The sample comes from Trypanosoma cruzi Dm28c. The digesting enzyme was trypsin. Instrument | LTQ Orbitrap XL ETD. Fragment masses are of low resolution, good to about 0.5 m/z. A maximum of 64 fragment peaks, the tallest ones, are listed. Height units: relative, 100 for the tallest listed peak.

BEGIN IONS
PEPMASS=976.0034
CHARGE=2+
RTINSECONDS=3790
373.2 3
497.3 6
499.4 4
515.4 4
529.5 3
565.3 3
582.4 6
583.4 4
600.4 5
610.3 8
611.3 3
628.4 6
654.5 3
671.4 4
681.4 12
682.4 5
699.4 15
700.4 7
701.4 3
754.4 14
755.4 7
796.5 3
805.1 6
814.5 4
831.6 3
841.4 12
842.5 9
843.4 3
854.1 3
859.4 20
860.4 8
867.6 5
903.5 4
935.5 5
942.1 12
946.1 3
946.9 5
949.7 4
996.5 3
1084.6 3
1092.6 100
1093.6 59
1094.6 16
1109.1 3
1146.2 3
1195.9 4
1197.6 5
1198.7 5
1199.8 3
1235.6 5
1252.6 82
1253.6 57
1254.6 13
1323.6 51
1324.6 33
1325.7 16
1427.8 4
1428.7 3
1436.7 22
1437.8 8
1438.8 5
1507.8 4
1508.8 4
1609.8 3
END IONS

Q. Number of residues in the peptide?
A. Peptide length = 17 residues.

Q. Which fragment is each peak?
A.
- 754.4: y6
- 867.6: y7 +I
- 1092.6: y9 +PQ
- 1252.6: y10 +C[+57.0215]
- 1323.6: y11 +A
- 1436.7: y12 +L
- 1507.8: y13 +A
- 515.4: b5
- 628.4: b6 +L
- 699.4: b7 +A
- 859.4: b8 +C[+57.0215]
- 1084.6: b10 +PQ
- 1197.6: b11 +I
- 1427.8: b13 +TE
- 1235.6: y10-NH3
- 497.3: b5-H2O
- 610.3: b6-H2O
- 681.4: b7-H2O
- 841.4: b8-H2O
- 600.4: a6
- 671.4: a7
- 682.4: b7-H2O isotope
- 700.4: b7 isotope
- 755.4: y6 isotope
- 860.4: b8 isotope
- 1093.6: y9 isotope
- 1253.6: y10 isotope
- 1324.6: y11 isotope
- 1428.7: b13 isotope
- 1437.8: y12 isotope
- 1508.8: y13 isotope

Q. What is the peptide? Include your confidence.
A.
1. GWVTALAC[+57.0215]PQITETYIK | 99%

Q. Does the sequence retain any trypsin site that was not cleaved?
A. None were missed.

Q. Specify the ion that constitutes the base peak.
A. It is y9 at m/z 1092.6: the last 9 residues (PQITETYIK), charge 1+.

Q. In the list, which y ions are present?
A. y6, y7, y9, y10, y11, y12 and y13.

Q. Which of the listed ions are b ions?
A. b5, b6, b7, b8, b10, b11 and b13.